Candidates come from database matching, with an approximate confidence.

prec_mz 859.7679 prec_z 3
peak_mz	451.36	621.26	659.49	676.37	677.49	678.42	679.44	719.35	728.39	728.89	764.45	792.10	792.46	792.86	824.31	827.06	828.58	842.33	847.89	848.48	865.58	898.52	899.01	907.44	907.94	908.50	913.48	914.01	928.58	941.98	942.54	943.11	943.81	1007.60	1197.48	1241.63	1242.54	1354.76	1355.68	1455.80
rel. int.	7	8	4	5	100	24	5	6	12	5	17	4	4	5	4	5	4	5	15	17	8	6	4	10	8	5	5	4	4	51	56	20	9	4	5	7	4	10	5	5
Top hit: (tmtpro)-MFAEEEAELTQETSPEK(tmtpro)
Estimated probability: 90%
Elemental formula: C99[13C]14H179N21[15N]4O40S; Precursor error: +0.2 ppm; Explained intensity: 61%; Bond coverage: 8 of 16; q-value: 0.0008; Order not shown by the fragments: M1-E8, P15-E16
Marked peaks:
m/z 451.36: y1
m/z 677.49: y3
m/z 764.45: y4
m/z 865.58: y5
m/z 1241.63: b8
m/z 621.26: b8^2
m/z 1354.76: b9
m/z 1455.80: b10
m/z 728.39: b10^2
m/z 792.46: b11^2
m/z 907.44: b13^2
m/z 659.49: y3-H2O
m/z 719.35: b10-H2O^2
m/z 847.89: b12-H2O^2
m/z 941.98: b14-H2O^2
m/z 678.42: y3 iso1
m/z 1242.54: b8 iso1
m/z 1355.68: b9 iso1

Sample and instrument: The biological source of the sample is Macaca mulatta. Sample details: run type: fraction series; material: seminal fluid; mixed conditions: pre-THC, moderate THC, heavy THC and post-discontinuation samples plus pooled reference. Proteins were cut into peptides with trypsin. MS used: Orbitrap Fusion. Low-resolution MS/MS; allow 0.5 m/z on fragment masses.